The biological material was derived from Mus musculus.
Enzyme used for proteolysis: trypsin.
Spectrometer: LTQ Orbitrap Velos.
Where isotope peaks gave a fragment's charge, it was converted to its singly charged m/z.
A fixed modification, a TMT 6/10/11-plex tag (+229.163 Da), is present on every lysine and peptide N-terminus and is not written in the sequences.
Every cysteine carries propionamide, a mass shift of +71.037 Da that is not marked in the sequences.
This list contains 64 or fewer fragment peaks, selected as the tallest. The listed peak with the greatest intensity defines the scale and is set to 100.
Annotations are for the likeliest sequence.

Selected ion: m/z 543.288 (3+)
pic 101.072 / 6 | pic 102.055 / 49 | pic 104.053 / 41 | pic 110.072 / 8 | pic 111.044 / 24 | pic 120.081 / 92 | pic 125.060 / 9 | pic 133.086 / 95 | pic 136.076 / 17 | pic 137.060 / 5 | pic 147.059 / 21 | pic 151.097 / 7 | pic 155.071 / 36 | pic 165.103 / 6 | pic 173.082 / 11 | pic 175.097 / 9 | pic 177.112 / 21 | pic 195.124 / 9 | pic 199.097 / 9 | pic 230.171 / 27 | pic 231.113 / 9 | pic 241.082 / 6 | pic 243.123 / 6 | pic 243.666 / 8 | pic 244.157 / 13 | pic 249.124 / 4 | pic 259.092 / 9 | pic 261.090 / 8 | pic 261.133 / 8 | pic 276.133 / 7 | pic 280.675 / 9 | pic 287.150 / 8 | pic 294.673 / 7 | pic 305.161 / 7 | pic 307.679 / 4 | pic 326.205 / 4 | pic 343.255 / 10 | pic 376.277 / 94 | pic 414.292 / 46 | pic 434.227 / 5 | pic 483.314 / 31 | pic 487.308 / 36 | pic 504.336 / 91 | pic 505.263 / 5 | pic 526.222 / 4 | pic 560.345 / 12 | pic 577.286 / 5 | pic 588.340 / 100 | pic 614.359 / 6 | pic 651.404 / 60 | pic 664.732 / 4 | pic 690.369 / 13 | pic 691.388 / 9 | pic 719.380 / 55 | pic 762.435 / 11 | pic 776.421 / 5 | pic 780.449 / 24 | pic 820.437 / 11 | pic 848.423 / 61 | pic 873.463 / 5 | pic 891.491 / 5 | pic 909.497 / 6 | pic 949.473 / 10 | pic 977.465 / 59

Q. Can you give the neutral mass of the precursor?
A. A neutral mass of 1626.842 Da follows from (m/z − 1.00728) × 3.

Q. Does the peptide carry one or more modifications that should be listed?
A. No modifications to list.

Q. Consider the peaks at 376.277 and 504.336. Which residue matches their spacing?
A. The peaks are 128.059 apart, matching glutamine (Q) with residue mass 128.059.

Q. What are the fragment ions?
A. 376.277 y1 +K | 504.336 y2 +Q | 651.404 y3 +F | 326.205 y3 2+ | 780.449 y4 +E | 909.497 y5 +E | 343.255 b1 +L | 414.292 b2 +A | 588.340 b3 +C | 719.380 b4 +M | 848.423 b5 +E | 977.465 b6 +E | 487.308 y2-NH3 | 244.157 y2-NH3 2+ | 762.435 y4-H2O | 560.345 a3 | 691.388 a4 | 949.473 a6 | 241.082 internal EE-H2O | 259.092 internal EE | 261.090 internal ME | 276.133 internal FQ | 101.072 imm(Q) | 102.055 imm(E) | 104.053 imm(M) | 120.081 imm(F) | 230.171 tag ion

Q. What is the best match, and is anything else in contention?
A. LACMEEFQK
Est. probability: 0.90

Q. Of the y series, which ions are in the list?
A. y1, y2, y3, y4 and y5.